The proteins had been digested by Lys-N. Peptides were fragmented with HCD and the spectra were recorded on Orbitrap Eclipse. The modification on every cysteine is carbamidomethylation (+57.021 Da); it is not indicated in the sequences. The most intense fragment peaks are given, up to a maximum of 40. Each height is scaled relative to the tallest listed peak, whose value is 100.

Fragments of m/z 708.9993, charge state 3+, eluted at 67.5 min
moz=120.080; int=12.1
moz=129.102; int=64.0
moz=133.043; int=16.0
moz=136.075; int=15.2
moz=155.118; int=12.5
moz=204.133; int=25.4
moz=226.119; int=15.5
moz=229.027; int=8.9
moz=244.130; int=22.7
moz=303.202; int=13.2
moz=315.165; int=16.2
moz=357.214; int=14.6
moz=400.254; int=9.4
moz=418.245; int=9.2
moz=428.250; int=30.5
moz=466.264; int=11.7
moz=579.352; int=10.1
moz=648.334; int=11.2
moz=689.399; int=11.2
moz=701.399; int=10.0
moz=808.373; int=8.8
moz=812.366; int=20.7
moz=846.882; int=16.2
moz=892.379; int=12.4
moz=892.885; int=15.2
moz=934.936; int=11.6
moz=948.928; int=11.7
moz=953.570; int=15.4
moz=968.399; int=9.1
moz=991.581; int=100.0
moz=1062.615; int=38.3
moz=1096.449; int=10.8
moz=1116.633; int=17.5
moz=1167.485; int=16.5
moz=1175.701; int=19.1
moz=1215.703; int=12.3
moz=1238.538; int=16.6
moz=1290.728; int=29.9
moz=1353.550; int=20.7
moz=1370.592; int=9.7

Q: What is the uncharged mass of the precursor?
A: 2123.976 Da, where the mass equals 3 times (m/z − 1.00728).

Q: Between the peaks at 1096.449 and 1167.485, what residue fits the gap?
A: The separation is 71.036, consistent with alanine (A) at residue mass 71.037.

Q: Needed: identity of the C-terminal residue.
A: Proline (P)

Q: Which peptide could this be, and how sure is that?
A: KAAFTECCQAADKAACLLP - 0.99

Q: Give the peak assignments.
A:
  418.245 b4
  648.334 b6
  808.373 b7
  968.399 b8
  1096.449 b9
  1167.485 b10
  1238.538 b11
  1353.550 b12
  812.366 b15++
  892.379 b16++
  948.928 b17++
  315.165 internal-ADK
  120.080 immonium F
  133.043 immonium C(cam)
  892.885 b16++ isotope
Probable co-eluting peptide: KDIAPTLTLYVGK, 2+, precursor 709.92. Ions: y2 204.133, b2 244.130, y3 303.202, b3 357.214, b4 428.250, y4 466.264, y5 579.352, b9 953.570, y9 991.581, y10 1062.615, b10 1116.633, y11 1175.701, b11 1215.703, y12 1290.728